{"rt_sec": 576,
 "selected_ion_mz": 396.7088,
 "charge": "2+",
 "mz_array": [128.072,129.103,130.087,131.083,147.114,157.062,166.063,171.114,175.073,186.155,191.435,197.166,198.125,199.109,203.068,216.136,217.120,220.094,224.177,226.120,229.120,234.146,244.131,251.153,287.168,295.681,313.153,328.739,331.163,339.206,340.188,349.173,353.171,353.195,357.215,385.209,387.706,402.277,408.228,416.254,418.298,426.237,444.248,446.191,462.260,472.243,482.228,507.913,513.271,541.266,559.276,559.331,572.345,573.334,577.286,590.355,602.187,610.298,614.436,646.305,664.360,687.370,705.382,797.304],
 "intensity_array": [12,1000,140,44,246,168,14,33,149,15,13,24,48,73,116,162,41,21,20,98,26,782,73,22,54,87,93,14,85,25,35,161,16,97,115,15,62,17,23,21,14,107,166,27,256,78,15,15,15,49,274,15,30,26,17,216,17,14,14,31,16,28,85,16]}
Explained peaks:
  129.103 y1-H2O
  130.087 y1-NH3
  147.114 y1
  175.073 a2
  203.068 b2
  216.136 y2-H2O
  217.120 y2-NH3
  229.120 LD internal
  234.146 y2
  244.131 DK internal
  287.168 y5-NH3 2+
  295.681 y5 2+
  313.153 b3-H2O
  331.163 b3
  349.173 y3
  353.195 y6 2+
  357.215 DKL internal
  387.706 p-H2O 2+
  416.254 a4
  426.237 b4-H2O
  444.248 b4
  462.260 y4
  472.243 DKLD internal
  541.266 b5-H2O
  559.276 b5
  572.345 y5-H2O
  573.334 y5-NH3
  590.355 y5
  646.305 b6
  687.370 y6-H2O
  705.382 y6
Putative IDs:
* SDKLDSK (confidence 0.99)
PTMs: none | Elemental formula: C32H57N9O14 | Error: +0.7 ppm | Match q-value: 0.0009 | Protein match: Uncharacterized protein LOC113496134 (LOC113496134, A0A7E5VRY9) | Taxon: Trichoplusia ni | Measured neutral mass: 791.403 Da

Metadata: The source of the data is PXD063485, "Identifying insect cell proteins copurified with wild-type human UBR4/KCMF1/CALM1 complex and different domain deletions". Sample species: Trichoplusia ni. Sample conditions: strain: High Five cells; material: purified recombinant human UBR4/KCMF1/CALM1 complex with copurified insect proteins; extract: HisTrap affinity and size-exclusion purification. Proteins were proteolysed with trypsin. Recorded with HCD fragmentation (instrument: Orbitrap Exploris 480).